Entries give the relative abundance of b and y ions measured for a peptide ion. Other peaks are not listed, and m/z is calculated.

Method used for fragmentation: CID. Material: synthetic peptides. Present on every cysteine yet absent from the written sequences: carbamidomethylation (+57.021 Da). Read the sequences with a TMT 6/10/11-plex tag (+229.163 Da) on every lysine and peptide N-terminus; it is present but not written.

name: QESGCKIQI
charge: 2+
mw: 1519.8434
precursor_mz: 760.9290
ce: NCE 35
x: [695.38, 631.32, 574.30, 730.50, 1034.59, 487.27, 1163.63, 358.23, 947.55, 474.28, 791.36, 1261.70, 890.53, 1148.61]
y: [100, 51, 26, 18, 18, 14, 13, 9, 6, 4, 3, 3, 2, 2]
assignment: ["b8^2+", "b4", "b3", "y4", "y7", "b2", "y8", "b1", "y6", "y6^2+", "b5", "b7", "y5", "b6"]

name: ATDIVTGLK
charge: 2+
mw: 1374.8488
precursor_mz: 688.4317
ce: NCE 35
x: [517.28, 859.58, 647.43, 630.37, 746.50, 729.43, 546.38, 376.28, 1075.66, 1000.59, 830.48, 974.61, 301.21, 887.50, 402.26, 489.36]
y: [100, 73, 43, 31, 30, 28, 27, 22, 17, 15, 14, 11, 10, 10, 7, 7]
assignment: ["b3", "y6", "y4", "b4", "y5", "b5", "y3", "y1", "y8", "b8", "b6", "y7", "b1", "b7", "b2", "y2"]

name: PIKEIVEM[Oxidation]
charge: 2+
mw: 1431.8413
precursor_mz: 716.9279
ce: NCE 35
x: [634.40, 569.88, 520.35, 463.81, 1039.69, 1138.76, 636.29, 926.61, 1267.80, 440.31, 993.55]
y: [100, 24, 16, 9, 3, 3, 2, 2, 2, 1, 1]
assignment: ["b7^2+", "b6^2+", "b5^2+", "b4^2+", "b5", "b6", "y5", "b4", "b7", "b2", "y6"]